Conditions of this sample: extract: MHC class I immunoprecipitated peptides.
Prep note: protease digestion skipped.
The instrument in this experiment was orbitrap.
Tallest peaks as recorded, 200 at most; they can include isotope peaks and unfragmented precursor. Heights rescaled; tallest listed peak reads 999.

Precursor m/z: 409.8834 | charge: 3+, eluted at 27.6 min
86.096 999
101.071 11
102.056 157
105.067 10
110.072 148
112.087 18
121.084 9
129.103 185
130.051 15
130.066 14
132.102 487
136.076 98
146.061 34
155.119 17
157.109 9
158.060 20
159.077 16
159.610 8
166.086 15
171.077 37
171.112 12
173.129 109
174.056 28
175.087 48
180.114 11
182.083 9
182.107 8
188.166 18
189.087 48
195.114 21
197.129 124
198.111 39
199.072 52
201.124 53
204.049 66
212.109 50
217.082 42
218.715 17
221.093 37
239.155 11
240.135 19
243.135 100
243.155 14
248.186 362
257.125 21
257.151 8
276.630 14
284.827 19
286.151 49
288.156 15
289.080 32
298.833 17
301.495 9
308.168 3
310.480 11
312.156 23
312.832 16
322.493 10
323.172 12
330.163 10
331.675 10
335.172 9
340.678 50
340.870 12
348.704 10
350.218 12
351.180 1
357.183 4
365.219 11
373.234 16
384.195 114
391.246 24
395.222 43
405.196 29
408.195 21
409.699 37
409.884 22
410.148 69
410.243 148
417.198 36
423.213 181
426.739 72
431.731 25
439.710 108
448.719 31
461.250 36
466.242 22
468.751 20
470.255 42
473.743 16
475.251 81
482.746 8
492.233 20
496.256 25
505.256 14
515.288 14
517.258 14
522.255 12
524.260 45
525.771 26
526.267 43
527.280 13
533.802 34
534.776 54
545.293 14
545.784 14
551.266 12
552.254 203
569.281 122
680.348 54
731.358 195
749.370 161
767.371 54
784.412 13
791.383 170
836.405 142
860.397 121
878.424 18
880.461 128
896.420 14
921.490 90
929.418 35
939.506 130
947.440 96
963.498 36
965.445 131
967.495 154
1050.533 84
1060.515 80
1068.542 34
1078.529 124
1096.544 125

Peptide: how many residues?
10 residues long.

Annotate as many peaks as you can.
y1 +I 132.102 | b2 +RE 286.151 | b3 +H 423.213 | b3++ 212.109 | b4 +E 552.254 | b4++ 276.630 | b5 +K 680.348 | b5++ 340.678 | b6 +S 767.371 | b6++ 384.195 | b7 +L 880.461 | b8 +S 967.495 | b9 +E 1096.544 | y2-H2O 243.135 | y3-H2O 330.163 | b3-H2O 405.196 | b5-H2O++ 331.675 | b6-H2O 749.370 | b7-H2O++ 431.731 | b8-H2O++ 475.251 | b9-H2O 1078.529 | a3 395.222 | a4 524.260 | a8 939.506 | a9 1068.542 | parent+++ 409.884 | int(SL-CO) 173.129 | int(SE-CO) 189.087 | int(SE-H2O) 199.072 | int(SL) 201.124 | int(SE) 217.082 | int(SLS) 288.156 | int(SLSE) 417.198 | imm. L/I 86.096 | imm. E 102.056 | imm. H 110.072 | imm. R-NH3 112.087

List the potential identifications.
#1 REHEKSLSEI (prob. 0.99)